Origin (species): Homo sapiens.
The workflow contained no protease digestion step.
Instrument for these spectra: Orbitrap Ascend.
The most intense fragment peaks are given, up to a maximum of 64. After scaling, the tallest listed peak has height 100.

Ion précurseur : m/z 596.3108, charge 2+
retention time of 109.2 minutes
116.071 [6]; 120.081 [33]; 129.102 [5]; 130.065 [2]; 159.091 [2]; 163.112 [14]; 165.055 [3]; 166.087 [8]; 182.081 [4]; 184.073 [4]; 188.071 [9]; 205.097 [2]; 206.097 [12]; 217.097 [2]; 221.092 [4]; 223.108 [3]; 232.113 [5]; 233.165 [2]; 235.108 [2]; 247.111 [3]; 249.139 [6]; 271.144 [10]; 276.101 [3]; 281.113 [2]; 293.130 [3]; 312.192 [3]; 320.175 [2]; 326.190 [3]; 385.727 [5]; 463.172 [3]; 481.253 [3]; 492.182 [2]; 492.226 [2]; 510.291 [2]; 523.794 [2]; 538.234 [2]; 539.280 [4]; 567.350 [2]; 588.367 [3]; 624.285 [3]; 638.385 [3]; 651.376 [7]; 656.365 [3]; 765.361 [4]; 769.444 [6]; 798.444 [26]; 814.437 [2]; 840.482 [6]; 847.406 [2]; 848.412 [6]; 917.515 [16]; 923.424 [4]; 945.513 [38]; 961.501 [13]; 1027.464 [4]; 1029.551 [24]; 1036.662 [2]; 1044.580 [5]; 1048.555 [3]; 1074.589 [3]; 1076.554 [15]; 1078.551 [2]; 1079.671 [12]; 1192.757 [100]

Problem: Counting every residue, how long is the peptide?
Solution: Residue count: 9.

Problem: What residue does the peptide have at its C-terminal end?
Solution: P (proline).

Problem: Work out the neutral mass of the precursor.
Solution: 1190.607 Da, the result of (m/z minus 1.00728) times 2.

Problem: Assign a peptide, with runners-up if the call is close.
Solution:
1. FPRLHFFMP (90%)

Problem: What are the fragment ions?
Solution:
mz,ion
116.071,y(1)+
120.081,imm. F
247.111,y(2)+
326.190,b(5)++
651.376,b(5)+
798.444,b(6)+
917.515,a(7)+
945.513,b(7)+
1048.555,a(8)+
1076.554,b(8)+